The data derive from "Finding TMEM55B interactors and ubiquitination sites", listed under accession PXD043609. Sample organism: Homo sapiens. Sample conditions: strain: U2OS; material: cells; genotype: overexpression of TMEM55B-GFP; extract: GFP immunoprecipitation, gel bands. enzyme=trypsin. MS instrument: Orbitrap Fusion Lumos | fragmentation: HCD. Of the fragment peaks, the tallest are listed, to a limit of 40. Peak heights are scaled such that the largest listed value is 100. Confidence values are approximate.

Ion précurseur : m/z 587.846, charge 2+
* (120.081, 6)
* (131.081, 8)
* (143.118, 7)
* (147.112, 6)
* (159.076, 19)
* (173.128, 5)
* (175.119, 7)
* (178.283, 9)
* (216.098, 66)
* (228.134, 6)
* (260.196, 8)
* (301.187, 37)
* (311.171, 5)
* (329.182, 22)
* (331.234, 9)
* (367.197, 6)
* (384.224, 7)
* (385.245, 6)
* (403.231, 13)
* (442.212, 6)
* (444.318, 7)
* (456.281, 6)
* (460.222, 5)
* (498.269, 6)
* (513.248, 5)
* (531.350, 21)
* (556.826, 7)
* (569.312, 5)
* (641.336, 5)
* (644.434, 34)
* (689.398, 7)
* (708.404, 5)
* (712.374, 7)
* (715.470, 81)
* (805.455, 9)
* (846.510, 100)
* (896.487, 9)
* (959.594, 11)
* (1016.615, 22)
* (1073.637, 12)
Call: TGGLMALSLALK (confidence 0.99)
Molecular formula: C52H95N13O15S
Theoretical neutral mass: 1173.6791 Da
Bonds covered: 11 of 11
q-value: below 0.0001
Organism: Homo sapiens
Measured neutral mass: 1173.677 Da
Explained peaks:
  846.510 y8
  715.470 y7
  216.098 b3
  301.187 a4
  644.434 y6
  1016.615 y10
  329.182 b4
  531.350 y5
  159.076 b2
  1073.637 y11
  959.594 y9
  331.234 y3
  131.081 a2
  260.196 y2
  444.318 y4
  147.112 y1
  385.245 int(ALSL)
  228.134 int(GGL)
  442.212 b5-18
  311.171 b4-18
  460.222 b5
  513.248 b6-18